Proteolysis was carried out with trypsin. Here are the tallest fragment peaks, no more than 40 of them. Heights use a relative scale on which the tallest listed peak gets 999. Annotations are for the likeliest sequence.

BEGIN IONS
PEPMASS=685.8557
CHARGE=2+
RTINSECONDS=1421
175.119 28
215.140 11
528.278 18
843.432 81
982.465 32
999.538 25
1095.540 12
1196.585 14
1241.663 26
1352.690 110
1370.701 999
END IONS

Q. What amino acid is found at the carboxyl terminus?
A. R (arginine).

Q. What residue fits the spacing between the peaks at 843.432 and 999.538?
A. Delta = 156.106; match: arginine (R) (residue mass 156.101).

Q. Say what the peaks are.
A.
175.12: y1+ +R
843.43: y8+
999.54: y9+ +R
1241.66: y11+ +LE
528.28: b4+
982.47: b9+
1095.54: b10+ +I
1196.59: b11+ +T
215.14: a2+
1370.70: prec+

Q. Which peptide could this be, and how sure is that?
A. ELERPGGNEITR, 99%

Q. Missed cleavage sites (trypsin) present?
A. No missed cleavages.

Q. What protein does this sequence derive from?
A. Fibrinogen alpha chain (FGA, P02671), residues 260 to 271.